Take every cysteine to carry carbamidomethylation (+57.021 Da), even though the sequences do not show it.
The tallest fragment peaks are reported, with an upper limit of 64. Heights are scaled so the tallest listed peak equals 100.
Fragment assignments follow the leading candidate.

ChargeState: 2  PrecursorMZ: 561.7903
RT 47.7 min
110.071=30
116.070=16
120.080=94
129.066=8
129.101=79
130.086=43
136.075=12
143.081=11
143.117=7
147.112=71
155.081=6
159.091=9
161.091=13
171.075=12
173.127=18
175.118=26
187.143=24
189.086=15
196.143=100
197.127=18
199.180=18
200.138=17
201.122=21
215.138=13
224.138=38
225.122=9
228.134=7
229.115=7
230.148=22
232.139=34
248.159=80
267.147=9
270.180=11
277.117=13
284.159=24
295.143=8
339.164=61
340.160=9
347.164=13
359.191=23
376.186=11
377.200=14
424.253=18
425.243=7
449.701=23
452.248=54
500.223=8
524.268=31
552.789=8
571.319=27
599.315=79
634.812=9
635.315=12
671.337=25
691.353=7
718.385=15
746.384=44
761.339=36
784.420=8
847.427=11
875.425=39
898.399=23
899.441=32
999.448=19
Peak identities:
ion	m/z
y1 +K	147.112
y2 +T	248.159
y3 +E	377.200
y4 +F	524.268
y5 +F	671.337
y6 +L	784.420
b3 +QLD(-h2o)	339.164
b4 +L	452.248
b5 +F	599.315
b6 +F	746.384
b7 +E	875.425
y1-18	129.101
y1-17	130.086
y2-18	230.148
y3-18	359.191
b2-18	224.138
b2-17	225.122
a4	424.253
a5	571.319
a6	718.385
a7	847.427
prec-18(2+)	552.789
internal FF-28	267.147
internal FE	277.117
internal FF	295.143
imm. F	120.080
What it could be:
* QLD(-h2o)LFFETK, 0.80
* another sequence or form, 0.20

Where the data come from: The protease here was trypsin. Instrument and fragmentation method: Orbitrap Exploris 480, HCD.